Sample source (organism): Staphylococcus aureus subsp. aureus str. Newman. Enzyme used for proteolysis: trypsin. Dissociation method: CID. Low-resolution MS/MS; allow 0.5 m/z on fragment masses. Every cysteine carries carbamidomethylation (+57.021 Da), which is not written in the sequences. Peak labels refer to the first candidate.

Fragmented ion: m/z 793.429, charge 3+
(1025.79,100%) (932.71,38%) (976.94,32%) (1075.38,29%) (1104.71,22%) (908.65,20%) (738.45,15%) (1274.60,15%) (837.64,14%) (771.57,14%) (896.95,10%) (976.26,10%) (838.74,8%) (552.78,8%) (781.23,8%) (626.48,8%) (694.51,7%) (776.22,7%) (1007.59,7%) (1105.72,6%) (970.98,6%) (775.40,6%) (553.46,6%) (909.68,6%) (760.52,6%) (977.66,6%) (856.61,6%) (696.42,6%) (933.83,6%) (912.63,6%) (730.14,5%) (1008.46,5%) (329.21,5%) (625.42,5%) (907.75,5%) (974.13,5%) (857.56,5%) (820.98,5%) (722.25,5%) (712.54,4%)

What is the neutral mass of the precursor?
Subtract 1.00728 from the m/z and multiply the result by 3: 2377.265 Da.

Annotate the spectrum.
[(329.21, "b3"), (552.78, "y10^2"), (625.42, "y5"), (626.48, "y11^2"), (694.51, "y12^2"), (738.45, "y6"), (771.57, "b13^2"), (776.22, "y13^2"), (820.98, "b14^2"), (837.64, "y7"), (838.74, "y7 M+1"), (896.95, "y15^2"), (908.65, "y8"), (909.68, "y8 M+1"), (932.71, "y16^2"), (1007.59, "y9"), (1008.46, "y9 M+1"), (1025.79, "y17^2"), (1075.38, "y18^2"), (1104.71, "y10"), (1105.72, "y10 M+1"), (1274.60, "b10")]

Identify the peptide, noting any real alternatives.
NDVWANQYK(+8.01)FPVAVIEEVLK(+8.01), 99%

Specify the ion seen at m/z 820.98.
The ion b14^2 gives the peak at m/z 820.98; it corresponds to the first 14 residues (NDVWANQYKFPVAV), charge 2+.

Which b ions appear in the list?
b3, b10, b13 and b14.

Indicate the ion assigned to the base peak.
m/z 1025.79 represents y17^2, namely the last 17 residues (WANQYKFPVAVIEEVLK), charge 2+.